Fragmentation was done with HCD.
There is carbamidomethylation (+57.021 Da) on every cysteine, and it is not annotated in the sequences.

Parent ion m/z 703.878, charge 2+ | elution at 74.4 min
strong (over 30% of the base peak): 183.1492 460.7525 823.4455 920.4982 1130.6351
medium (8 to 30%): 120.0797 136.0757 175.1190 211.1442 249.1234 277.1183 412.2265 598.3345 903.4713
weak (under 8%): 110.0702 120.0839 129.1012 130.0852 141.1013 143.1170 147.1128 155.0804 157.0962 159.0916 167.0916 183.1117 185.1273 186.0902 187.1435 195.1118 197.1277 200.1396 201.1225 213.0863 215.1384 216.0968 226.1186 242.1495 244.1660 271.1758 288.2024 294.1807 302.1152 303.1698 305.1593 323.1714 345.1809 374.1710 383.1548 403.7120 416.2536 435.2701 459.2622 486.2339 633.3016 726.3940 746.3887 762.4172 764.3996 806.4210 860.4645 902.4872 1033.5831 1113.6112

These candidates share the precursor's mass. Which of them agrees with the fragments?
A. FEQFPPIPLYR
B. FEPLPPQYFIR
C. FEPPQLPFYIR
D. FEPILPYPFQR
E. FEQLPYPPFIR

Candidate B. Matched b and y ion counts: 3 for A, 13 for B, 7 for C, 8 for D and 5 for E.

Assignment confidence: 99%
Marked peaks: 460.7525 -> y7 2+ | 920.4982 -> y7 | 1130.6351 -> y9 | 823.4455 -> y6 | 183.1492 -> PL-CO internal | 412.2265 -> y6 2+ | 249.1234 -> a2 | 277.1183 -> b2 | 120.0797 -> imm(F) | 175.1190 -> y1 | 211.1442 -> PL internal | 903.4713 -> y7-NH3 | 136.0757 -> imm(Y) | 598.3345 -> y4 | 374.1710 -> b3 | 1033.5831 -> y8 | 726.3940 -> y5 | 746.3887 -> PPQYFI internal | 633.3016 -> PPQYF internal | 323.1714 -> PPQ internal | 226.1186 -> PQ internal | 403.7120 -> y6-NH3 2+ | 806.4210 -> y6-NH3 | 1113.6112 -> y9-NH3 | 195.1118 -> PP internal | 486.2339 -> PPQY internal | 435.2701 -> y3 | 288.2024 -> y2 | 271.1758 -> y2-NH3